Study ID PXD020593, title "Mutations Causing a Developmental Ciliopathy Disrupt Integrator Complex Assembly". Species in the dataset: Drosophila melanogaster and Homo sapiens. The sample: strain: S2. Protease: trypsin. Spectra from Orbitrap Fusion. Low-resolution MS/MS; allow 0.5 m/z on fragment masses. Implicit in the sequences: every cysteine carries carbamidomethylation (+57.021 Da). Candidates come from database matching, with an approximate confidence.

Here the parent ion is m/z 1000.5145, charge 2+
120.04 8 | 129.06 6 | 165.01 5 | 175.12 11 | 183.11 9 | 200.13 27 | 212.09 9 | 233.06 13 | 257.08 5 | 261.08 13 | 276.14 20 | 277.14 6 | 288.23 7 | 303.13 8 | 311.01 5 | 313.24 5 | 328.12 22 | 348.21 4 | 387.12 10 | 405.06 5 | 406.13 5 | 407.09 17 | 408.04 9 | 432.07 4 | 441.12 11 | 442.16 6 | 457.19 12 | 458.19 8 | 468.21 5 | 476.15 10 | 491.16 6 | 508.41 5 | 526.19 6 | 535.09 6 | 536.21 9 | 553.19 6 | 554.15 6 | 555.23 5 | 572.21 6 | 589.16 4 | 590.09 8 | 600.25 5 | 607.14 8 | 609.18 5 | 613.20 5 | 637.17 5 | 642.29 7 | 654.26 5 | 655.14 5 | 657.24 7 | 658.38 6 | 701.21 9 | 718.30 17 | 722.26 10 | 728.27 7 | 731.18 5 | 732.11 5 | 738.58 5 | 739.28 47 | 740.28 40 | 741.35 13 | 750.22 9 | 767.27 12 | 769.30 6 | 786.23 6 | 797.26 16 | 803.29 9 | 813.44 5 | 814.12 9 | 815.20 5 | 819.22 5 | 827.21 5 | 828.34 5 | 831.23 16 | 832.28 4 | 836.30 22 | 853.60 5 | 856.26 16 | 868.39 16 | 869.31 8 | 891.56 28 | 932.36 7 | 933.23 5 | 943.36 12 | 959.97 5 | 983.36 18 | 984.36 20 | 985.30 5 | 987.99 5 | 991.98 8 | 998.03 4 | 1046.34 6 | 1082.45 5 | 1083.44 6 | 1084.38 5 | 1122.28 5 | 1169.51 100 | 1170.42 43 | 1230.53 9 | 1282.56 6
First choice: M[+15.9949]LSGANQLPESGAAGNVVIR (high)
Mods: oxidation on M1
Calculated mass: 1999.0157 Da
Mass error: -0.6 ppm
Matched intensity: 35%
Bonds covered: 14 of 19
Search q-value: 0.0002
Source protein: CIN85 and CD2AP related, isoform J (cindr, A0A0B4KI34)
Position in protein: 610-629
Observed mass: 1999.014 Da
Stretches of unproven order: M1-L2, P9-E10, G12-A13, N16-V18
Matched peaks: 120.04 a(1) | 175.12 y(1) | 233.06 a(2) | 261.08 b(2) | 288.23 y(2) | 348.21 b(3) | 387.12 y(3) or b(4)-H2O | 405.06 b(4) | 468.21 y(4)-H2O | 476.15 b(5) | 572.21 b(6)-H2O | 590.09 b(6) | 600.25 y(5) | 657.24 y(6) | 701.21 b(7)-NH3 | 718.30 b(7) | 728.27 y(7) | 803.29 a(8) | 814.12 b(8)-NH3 | 815.20 b(8)-NH3 M+1 | 831.23 b(8) | 832.28 b(8) M+1 | 856.26 y(9) | 943.36 y(10) | 1169.51 y(12) | 1170.42 y(12) M+1 | 1282.56 y(13)